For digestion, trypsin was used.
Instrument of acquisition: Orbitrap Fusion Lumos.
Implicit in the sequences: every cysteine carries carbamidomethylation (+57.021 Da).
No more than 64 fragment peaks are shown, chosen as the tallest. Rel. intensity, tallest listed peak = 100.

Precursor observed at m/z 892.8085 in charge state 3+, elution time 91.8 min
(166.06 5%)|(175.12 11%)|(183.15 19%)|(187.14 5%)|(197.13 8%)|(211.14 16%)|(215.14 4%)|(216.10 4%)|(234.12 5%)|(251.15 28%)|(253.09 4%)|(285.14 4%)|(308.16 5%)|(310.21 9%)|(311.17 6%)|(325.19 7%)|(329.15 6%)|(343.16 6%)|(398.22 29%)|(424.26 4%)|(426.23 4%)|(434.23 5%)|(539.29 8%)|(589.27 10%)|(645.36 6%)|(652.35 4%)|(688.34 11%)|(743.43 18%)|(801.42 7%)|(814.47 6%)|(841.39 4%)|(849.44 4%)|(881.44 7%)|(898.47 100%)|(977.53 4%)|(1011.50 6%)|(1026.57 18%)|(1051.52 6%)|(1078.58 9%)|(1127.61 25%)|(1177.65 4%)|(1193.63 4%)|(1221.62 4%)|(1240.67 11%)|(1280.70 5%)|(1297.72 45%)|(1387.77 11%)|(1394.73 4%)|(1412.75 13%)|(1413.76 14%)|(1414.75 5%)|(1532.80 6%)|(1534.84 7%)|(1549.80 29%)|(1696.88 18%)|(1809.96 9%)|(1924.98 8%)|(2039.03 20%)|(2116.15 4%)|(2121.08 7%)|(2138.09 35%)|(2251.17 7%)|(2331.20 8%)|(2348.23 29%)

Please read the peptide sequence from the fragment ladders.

Converting the precursor at m/z 892.8085 (3+) to neutral mass gives 2675.404 Da.

Here is the y series, read from the C-terminus and starting from water plus a proton (19.018):
y1 175.12: +156.10 = R
y(n) 589.27: +414.15 = a gap that this step does not resolve
y(n) 688.34: +99.07 = V
y(n) 801.42: +113.08 = L/I
y(n) 898.47: +97.05 = P
y(n) 1026.57: +128.10 = K
y(n) 1297.72: +271.15 = a gap that this step does not resolve
y(n) 1412.75: +115.03 = D
y(n) 1696.88: +284.13 = a gap consistent with F + H
y(n) 1809.96: +113.08 = L/I
y(n) 1924.98: +115.02 = D
y(n) 2039.03: +114.05 = N
y(n) 2138.09: +99.06 = V
y(n) 2251.17: +113.08 = L/I
y(n) 2348.23: +97.06 = P
Remainder from the last y ion to MH+: 328.18 = a gap that this step does not resolve

b-ion series, N-terminus onward, starting at 1.007 (a proton):
b2 215.14: +214.13 = a gap consistent with L/I + T
b4 426.23: +211.09 = a gap consistent with N + P
b(n) 1127.61: +701.38 = a gap that this step does not resolve
b(n) 1549.80: +422.19 = a gap that this step does not resolve

Across the two ladders, b 215.14 to the complement of y 2348.23: 114.05 = N
Across the two ladders, b 1127.61 to the complement of y 1696.88: 147.07 = F
Across the two ladders, b 1127.61 to the complement of y 1412.75: 137.06 = H
Across the two ladders, b 1549.80 to the complement of y 1297.72: 170.10 = a gap consistent with A + V, or G + L/I
Across the two ladders, b 1549.80 to the complement of y 1026.57: 101.05 = T

The steps fix (214.13 Da)NPLVNDLFHD(170.10 Da)TKPLV(414.15 Da)R, where a mass stands for residues that they leave open. Each L may be isoleucine.

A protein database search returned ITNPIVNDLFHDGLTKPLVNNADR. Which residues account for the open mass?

214.13 Da is IT, whose residues add up to 214.132.
170.10 Da is GL, whose residues add up to 170.106.
414.15 Da is NNAD, whose residues add up to 414.150.
Whole peptide: calculated 2675.403 Da, measured 2675.404.

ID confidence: firm, 99%
Peak identities: y1+ at 175.12, PI-CO internal at 183.15, a2+ at 187.14, b2-H2O+ at 197.13, PI internal at 211.14, b2+ at 215.14, TN internal at 216.10, HD internal at 253.09, FH internal at 285.14, PIV internal at 310.21, b3-H2O+ at 311.17, NPI internal at 325.19, VND internal at 329.15, NDL internal at 343.16, NPIV internal at 424.26, b4+ at 426.23, PIVND internal at 539.29, y5+ at 589.27, y6+ at 688.34, y7+ at 801.42, b8-H2O+ at 849.44, y8-NH3+ at 881.44, y8+ at 898.47, y18-NH3++ at 1011.50, y9+ at 1026.57, b10+ at 1127.61, y12-NH3+ at 1280.70, y12+ at 1297.72, y13-H2O+ at 1394.73, y13+ at 1412.75, y13+ M+1 at 1413.76, b14+ at 1549.80, y15+ at 1696.88, y16+ at 1809.96, y17+ at 1924.98, y18+ at 2039.03, y19-NH3+ at 2121.08, y19+ at 2138.09, y20+ at 2251.17, y21-NH3+ at 2331.20, y21+ at 2348.23
Likely co-fragmented peptide: IHFPLVTYAPVISAEK (2+), giving b2+ at 251.15, b3+ at 398.22, y4+ at 434.23, y7+ at 743.43, y8+ at 814.47, y9+ at 977.53, y10+ at 1078.58, y11+ at 1177.65, y13+ at 1387.77